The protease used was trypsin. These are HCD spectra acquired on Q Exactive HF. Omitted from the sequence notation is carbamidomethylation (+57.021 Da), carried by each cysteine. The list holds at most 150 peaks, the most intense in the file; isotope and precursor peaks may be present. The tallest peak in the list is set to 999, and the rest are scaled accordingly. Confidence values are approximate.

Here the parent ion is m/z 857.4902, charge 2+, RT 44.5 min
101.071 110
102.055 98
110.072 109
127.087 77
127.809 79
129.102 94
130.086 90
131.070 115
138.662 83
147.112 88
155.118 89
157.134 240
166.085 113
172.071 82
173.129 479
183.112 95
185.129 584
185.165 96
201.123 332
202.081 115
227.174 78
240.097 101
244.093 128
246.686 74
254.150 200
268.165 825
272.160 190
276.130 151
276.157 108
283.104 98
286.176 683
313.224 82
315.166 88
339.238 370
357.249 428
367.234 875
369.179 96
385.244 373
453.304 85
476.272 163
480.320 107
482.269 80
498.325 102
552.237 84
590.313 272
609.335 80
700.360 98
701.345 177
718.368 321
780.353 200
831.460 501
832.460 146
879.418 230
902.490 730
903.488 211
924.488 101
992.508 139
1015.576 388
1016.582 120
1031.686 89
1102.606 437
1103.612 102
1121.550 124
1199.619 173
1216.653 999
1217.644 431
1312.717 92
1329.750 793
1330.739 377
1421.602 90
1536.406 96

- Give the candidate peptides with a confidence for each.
  LATVINSLALQNSIEK (0.99)

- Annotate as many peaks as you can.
  147.112 y1 | 276.157 y2 | 476.272 y4 | 590.313 y5 | 718.368 y6 | 831.460 y7 | 902.490 y8 | 1015.576 y9 | 1102.606 y10 | 1216.653 y11 | 1329.750 y12 | 185.129 b2 | 286.176 b3 | 385.244 b4 | 498.325 b5 | 129.102 y1-H2O | 130.086 y1-NH3 | 700.360 y6-H2O | 701.345 y6-NH3 | 1199.619 y11-NH3 | 1312.717 y12-NH3 | 268.165 b3-H2O | 367.234 b4-H2O | 480.320 b5-H2O | 157.134 a2 | 357.249 a4 | 173.129 internal TV-CO | 183.112 internal TV-H2O | 201.123 internal TV | 202.081 internal NS | 254.150 internal ATV-H2O | 272.160 internal ATV | 315.166 internal INS | 101.071 immonium Q | 102.055 immonium E | 832.460 y7 iso1 | 903.488 y8 iso1 | 1016.582 y9 iso1 | 1103.612 y10 iso1

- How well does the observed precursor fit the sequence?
  With a calculated m/z of 857.4909, the error comes to -0.8 ppm.

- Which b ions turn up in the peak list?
  b2, b3, b4 and b5.